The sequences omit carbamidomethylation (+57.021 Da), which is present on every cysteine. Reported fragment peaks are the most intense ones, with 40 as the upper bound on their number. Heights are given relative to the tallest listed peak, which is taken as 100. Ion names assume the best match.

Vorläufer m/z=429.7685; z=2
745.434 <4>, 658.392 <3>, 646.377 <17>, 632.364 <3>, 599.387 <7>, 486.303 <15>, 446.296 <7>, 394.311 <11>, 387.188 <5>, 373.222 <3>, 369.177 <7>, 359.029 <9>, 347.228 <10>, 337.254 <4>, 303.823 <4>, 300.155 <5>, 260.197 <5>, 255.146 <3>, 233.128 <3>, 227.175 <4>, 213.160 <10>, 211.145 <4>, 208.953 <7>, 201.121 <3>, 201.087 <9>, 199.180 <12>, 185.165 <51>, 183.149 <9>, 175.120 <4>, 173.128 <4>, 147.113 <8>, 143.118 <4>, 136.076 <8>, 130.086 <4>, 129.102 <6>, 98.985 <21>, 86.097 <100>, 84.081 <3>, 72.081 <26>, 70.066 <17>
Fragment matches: 72.081: immonium V, 84.081: immonium K-NH3, 86.097: immonium L/I, 129.102: y(1)-H2O, 130.086: y(1)-NH3, 147.113: y(1), 173.128: SL-CO internal, 185.165: a(2), 201.087: AE internal, 201.121: SL internal, 213.160: b(2), 260.197: y(2), 300.155: VAE internal, 347.228: y(3), 373.222: y(7)^2, 387.188: AEVS internal, 446.296: y(4), 646.377: y(6)
Plausible peptides:
  LVAEVSLK (high, 99%)
Modified residues: none
Molecular formula: C39H71N9O12
Backbone bonds with an ion: 6 of 7
From protein: Protein-glutamine gamma-glutamyltransferase 2 (Tgm2, P21981)
Residues: 602-609
Species: Mus musculus
Observed mass: 857.522 Da

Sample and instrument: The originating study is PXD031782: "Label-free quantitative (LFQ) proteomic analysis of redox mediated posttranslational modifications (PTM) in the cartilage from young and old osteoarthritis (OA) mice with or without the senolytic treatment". Taxon: Mus musculus. Experimental condition: strain: C57BL/6; material: knee joint cartilage; health: osteoarthritis (anterior cruciate ligament transection). Proteins were digested with trypsin. Tandem mass spectra were obtained on Q Exactive HF.